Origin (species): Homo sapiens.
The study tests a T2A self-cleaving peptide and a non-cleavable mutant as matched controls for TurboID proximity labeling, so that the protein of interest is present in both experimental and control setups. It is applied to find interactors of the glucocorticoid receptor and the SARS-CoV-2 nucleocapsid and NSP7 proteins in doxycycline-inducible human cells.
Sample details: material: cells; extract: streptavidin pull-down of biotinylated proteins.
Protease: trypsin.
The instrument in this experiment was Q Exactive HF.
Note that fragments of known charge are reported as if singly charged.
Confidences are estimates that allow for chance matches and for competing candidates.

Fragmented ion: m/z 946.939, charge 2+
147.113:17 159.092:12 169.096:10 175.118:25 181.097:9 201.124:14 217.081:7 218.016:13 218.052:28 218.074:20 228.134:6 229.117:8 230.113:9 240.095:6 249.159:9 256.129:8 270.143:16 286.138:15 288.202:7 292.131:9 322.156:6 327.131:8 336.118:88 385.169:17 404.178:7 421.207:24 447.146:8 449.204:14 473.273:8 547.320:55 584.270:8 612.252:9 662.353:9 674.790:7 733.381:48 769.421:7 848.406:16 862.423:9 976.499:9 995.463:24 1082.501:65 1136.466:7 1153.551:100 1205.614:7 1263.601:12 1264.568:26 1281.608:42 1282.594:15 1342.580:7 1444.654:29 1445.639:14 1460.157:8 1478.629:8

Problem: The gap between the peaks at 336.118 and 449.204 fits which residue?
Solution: Between the peaks lies a gap of 113.086, matching leucine or isoleucine (L/I), for which the residue mass is 113.084.

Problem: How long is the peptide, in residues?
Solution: 17 amino acid residues.

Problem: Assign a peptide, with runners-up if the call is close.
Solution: YGDLYQASFDADSATLR
How sure: 99%
Alternative assignments: n/a

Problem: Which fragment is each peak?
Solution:
  175.118 y(1)+
  201.124 internal-DL-CO
  229.117 internal-DL
  286.138 internal-GDL
  288.202 y(2)+
  336.118 b(3)+
  421.207 a(4)+
  449.204 b(4)+
  547.320 y(5)+
  662.353 y(6)+
  733.381 y(7)+
  848.406 y(8)+
  995.463 y(9)+
  1082.501 y(10)+
  1153.551 y(11)+
  1263.601 y(12)-H2O+
  1264.568 y(12)-NH3+
  1281.608 y(12)+
  1444.654 y(13)+

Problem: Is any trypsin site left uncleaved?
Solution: No site was missed.

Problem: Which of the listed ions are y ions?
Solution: y1, y2, y5, y6, y7, y8, y9, y10, y11, y12 and y13.